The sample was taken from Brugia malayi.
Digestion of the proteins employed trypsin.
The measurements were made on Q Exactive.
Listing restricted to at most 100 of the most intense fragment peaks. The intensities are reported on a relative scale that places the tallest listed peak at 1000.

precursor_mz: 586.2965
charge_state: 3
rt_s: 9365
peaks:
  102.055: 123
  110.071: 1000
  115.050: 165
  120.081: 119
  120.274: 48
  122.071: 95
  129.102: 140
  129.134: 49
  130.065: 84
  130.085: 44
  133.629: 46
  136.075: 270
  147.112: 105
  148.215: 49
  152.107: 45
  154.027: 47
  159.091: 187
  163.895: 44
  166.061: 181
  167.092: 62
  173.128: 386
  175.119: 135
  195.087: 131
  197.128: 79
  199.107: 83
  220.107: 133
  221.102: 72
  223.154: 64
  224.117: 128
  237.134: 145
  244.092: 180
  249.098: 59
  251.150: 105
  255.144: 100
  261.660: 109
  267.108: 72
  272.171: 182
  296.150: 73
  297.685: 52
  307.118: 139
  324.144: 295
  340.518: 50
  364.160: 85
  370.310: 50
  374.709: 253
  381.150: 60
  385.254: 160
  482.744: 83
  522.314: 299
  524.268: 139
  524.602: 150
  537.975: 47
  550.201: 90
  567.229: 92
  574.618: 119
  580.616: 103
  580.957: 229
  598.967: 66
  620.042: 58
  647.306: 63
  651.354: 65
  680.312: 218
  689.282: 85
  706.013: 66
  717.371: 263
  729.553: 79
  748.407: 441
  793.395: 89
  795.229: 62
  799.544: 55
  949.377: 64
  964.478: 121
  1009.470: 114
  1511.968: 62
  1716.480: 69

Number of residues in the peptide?
15 amino acid residues.

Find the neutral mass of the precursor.
Result 1755.868 Da; calc: (m/z − 1.00728) × 3.

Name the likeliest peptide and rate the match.
WHGGEIITDPEHLPR
Confidence in the match: confident, 99%

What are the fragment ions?
imm E = 102.055, imm H = 110.071, internal GG = 115.050, imm W = 159.091, internal HG-CO = 167.092, y1 = 175.119, internal HG = 195.087, internal HL-CO = 223.154, internal GGE = 244.092, internal EH-H2O = 249.098, internal HL = 251.150, y2-NH3 = 255.144, y4^2 = 261.660, internal EH = 267.108, y2 = 272.171, a2 = 296.150, b2 = 324.144, internal PEH = 364.160, y6^2 = 374.709, internal HGGE = 381.150, y3 = 385.254, y8^2 = 482.744, y4 = 522.314, y14^3 = 524.268, y14^3 13C = 524.602, b5 = 567.229, precursor-NH3^3 = 580.616, y5 = 651.354, b6 = 680.312, y13^2 = 717.371, y6 = 748.407, b7 = 793.395, y8 = 964.478, b9 = 1009.470